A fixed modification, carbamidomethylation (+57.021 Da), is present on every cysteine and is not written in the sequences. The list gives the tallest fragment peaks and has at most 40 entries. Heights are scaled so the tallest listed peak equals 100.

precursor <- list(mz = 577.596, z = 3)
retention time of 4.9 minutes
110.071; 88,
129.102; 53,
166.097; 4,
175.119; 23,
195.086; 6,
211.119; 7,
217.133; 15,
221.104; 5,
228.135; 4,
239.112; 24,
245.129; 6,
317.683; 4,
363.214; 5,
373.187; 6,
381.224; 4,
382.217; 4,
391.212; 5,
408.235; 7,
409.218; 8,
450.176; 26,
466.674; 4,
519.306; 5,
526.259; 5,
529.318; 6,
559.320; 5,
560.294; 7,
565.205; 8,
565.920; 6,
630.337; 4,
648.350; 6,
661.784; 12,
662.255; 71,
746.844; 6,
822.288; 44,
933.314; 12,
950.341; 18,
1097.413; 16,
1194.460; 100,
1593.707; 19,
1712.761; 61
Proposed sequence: HTGIKPFQCPDCDR 0.99
Theoretical neutral mass: 1729.7665 Da; Bonds covered: 11 of 13; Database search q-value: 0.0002
Fragment assignments:
110.071; 88 [imm H],
129.102; 53 [?],
166.097; 4 [?],
175.119; 23 [y1],
195.086; 6 [?],
211.119; 7 [a2],
217.133; 15 [internal PF-CO],
221.104; 5 [b2-H2O],
228.135; 4 [?],
239.112; 24 [b2],
245.129; 6 [internal PF],
317.683; 4 [b6^2+],
363.214; 5 [?],
373.187; 6 [internal PFQ],
381.224; 4 [a4],
382.217; 4 [b7-H2O^2+],
391.212; 5 [b4-H2O],
408.235; 7 [?],
409.218; 8 [b4],
450.176; 26 [y3],
466.674; 4 [y7-H2O^2+],
519.306; 5 [b5-H2O],
526.259; 5 [b9-H2O^2+],
529.318; 6 [?],
559.320; 5 [?],
560.294; 7 [?],
565.205; 8 [y4],
565.920; 6 [?],
630.337; 4 [?],
648.350; 6 [?],
661.784; 12 [y10^2+],
662.255; 71 [y5],
746.844; 6 [y12^2+],
822.288; 44 [y6],
933.314; 12 [y7-NH3],
950.341; 18 [y7],
1097.413; 16 [y8],
1194.460; 100 [y9],
1593.707; 19 [y13],
1712.761; 61 [?]

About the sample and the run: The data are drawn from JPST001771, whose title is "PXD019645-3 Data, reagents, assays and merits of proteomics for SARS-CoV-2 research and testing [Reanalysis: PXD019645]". Protease for the digest: trypsin. The instrument was Orbitrap Fusion Lumos.